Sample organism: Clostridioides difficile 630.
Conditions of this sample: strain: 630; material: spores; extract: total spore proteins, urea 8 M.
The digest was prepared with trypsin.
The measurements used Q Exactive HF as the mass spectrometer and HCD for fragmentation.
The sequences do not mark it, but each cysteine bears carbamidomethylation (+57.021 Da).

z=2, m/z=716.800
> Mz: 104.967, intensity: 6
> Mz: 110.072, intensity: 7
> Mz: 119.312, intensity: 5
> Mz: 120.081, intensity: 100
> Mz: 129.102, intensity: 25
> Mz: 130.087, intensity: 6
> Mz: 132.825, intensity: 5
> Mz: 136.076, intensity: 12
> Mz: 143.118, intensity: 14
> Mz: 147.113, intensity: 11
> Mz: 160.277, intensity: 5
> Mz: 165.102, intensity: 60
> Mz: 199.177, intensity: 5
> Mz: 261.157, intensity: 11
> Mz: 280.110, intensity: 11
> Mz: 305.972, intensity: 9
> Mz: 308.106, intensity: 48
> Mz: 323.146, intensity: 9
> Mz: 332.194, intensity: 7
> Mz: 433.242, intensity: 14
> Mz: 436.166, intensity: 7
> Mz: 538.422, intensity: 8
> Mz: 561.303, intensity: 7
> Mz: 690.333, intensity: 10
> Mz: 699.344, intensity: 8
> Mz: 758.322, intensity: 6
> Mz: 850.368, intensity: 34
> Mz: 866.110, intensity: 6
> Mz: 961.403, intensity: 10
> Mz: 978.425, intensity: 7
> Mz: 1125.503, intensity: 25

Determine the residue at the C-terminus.
Lysine (K)

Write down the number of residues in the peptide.
A total of 12 residues.

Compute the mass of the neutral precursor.
A neutral mass of 1431.585 Da follows from (m/z − 1.00728) × 2.

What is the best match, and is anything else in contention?
FCFQCEQTAGGK
Match probability: 99%
Alternative assignments: none found

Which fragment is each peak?
120.08 → Imm-F
129.10 → y1-H2O
130.09 → y1-NH3
147.11 → y1
261.16 → y3
280.11 → a2
308.11 → b2
332.19 → y4
433.24 → y5
436.17 → internal CFQ
561.30 → y6
690.33 → y7
850.37 → y8
961.40 → y9-NH3
978.43 → y9
1125.50 → y10

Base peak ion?
The peak at m/z 120.081 is assigned to Imm-F, which represents the immonium ion of phenylalanine.

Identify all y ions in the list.
y1, y3, y4, y5, y6, y7, y8, y9 and y10.